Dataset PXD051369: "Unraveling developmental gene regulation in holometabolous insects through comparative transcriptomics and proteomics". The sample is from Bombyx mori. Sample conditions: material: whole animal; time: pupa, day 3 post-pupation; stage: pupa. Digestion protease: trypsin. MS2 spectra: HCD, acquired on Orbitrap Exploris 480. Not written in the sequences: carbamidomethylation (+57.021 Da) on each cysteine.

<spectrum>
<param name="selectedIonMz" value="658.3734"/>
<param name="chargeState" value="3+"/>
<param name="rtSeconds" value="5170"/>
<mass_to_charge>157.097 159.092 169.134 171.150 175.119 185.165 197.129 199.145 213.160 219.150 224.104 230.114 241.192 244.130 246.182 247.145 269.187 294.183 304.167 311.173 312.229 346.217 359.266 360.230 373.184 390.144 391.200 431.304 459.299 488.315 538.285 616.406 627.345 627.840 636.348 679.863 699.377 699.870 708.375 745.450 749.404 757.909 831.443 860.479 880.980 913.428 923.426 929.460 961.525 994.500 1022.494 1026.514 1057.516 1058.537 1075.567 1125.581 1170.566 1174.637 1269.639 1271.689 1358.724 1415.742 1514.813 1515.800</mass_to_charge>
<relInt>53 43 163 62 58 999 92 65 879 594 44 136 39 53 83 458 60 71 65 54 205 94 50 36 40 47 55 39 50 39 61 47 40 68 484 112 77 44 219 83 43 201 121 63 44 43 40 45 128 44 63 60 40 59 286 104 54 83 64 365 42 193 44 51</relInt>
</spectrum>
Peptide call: IVVFVGSPVNTDEKELVK - firm
Molecular formula: C90H149N21O28
Monoisotopic mass: 1972.0881 Da
Mass error: +5.2 ppm
Bonds covered: 14 of 17
Source protein: 26S proteasome non-ATPase regulatory subunit 4 (778515, Q2F5X3)
Residues: 108-125
Protein's organism: Bombyx mori
Observed mass: 1972.098 Da
Order taken from the database: I1-V2, K14-E15, V17-K18
Peaks accounted for: VG internal at 157.097 | PV-CO internal at 169.134 | VV-CO internal at 171.150 | a2 at 185.165 | PV internal at 197.129 | VV internal at 199.145 | b2 at 213.160 | VF-CO internal at 219.150 | VGS internal at 244.130 | y2 at 246.182 | VF internal at 247.145 | FVG internal at 304.167 | PVN internal at 311.173 | b3 at 312.229 | VVF internal at 346.217 | y3 at 359.266 | FVGS internal at 391.200 | a4 at 431.304 | b4 at 459.299 | y9++ at 538.285 | y5 at 616.406 | y11-H2O++ at 627.345 | y11-NH3++ at 627.840 | y11++ at 636.348 | y12++ at 679.863 | y13++ at 708.375 | y6 at 745.450 | y14++ at 757.909 | y15++ at 831.443 | y7 at 860.479 | y16++ at 880.980 | y8 at 961.525 | y9-NH3 at 1058.537 | y9 at 1075.567 | y10 at 1174.637 | y11 at 1271.689 | y12 at 1358.724 | y13 at 1415.742 | y14 at 1514.813